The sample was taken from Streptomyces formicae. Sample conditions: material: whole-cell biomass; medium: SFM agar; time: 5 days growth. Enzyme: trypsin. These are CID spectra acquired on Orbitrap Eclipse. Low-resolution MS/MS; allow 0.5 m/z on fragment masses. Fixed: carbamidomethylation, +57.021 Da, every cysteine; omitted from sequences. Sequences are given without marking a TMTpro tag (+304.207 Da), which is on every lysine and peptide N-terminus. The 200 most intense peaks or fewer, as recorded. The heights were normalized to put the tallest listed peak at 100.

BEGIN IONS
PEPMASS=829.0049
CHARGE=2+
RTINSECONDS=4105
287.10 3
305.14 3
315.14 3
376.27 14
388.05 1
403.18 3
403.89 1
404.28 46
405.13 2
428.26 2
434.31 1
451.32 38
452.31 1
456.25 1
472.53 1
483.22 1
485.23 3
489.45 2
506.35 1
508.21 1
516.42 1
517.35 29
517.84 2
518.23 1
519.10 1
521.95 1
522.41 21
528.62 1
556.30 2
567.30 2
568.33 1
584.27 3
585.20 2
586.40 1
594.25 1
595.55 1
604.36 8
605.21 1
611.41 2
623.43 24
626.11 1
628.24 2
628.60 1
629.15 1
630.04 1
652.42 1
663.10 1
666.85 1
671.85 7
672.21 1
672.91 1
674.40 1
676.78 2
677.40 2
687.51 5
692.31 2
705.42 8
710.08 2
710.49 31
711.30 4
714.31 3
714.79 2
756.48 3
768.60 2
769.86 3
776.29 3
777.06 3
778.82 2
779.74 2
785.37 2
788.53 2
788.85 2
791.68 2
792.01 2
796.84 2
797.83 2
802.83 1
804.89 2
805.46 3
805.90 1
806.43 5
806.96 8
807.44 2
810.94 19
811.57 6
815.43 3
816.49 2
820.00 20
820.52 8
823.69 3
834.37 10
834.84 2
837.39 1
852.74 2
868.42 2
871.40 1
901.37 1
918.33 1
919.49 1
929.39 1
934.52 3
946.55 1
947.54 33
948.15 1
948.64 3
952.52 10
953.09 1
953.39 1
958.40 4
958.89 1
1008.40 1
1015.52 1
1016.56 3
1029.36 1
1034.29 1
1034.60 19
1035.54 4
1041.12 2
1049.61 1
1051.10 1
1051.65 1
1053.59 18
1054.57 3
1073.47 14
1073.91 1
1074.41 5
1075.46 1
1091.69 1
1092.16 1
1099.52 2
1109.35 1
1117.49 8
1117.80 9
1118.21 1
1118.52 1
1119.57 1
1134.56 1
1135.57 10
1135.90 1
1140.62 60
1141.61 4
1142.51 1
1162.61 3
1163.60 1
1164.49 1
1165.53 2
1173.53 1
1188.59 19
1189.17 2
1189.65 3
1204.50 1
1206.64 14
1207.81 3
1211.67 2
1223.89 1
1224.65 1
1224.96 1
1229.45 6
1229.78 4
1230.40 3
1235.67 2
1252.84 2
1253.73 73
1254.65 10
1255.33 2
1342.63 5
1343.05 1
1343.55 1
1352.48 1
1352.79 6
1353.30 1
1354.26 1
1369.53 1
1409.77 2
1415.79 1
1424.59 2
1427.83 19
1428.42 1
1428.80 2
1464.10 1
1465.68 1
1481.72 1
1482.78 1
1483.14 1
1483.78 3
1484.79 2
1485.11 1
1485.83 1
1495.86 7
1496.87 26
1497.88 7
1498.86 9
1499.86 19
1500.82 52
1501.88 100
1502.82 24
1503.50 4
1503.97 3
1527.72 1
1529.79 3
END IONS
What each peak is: y1 at 451.32 | y2 at 522.41 | y3 at 623.43 | y4 at 710.49 | y6 at 952.52 | y7 at 1053.59 | y8 at 1140.62 | y9 at 1253.73 | b1 at 404.28 | b2 at 517.35 | b3 at 604.36 | b4 at 705.42 | b5 at 834.37 | b6 at 947.54 | b7 at 1034.60 | b8 at 1135.57 | b9 at 1206.64 | y5-H2O at 805.46 | y6-H2O at 934.52 | y9-H2O at 1235.67 | b4-H2O at 687.51 | b7-H2O at 1016.56 | b9-H2O at 1188.59 | a1 at 376.27 | a4 at 677.40 | parent-H2O 2+ at 820.00 | b1 13C at 405.13 | y1 13C at 452.31 | b3 13C at 605.21 | y4 13C at 711.30 | y7 13C at 1054.57 | y8 13C at 1141.61 | b9 13C at 1207.81 | y9 13C at 1254.65
Call: VISTELSTAK, 0.99
Calculated monoisotopic mass: 1655.9955 Da; Error: -0.1 ppm; Intensity explained: 48%; Backbone bonds with an ion: 9 of 9; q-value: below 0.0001; From protein: O-methyltransferase (KY5_7513c, A0A291QLE1); Protein positions: 106-115; Precursor neutral mass: 1655.995 Da; Order taken from the database: none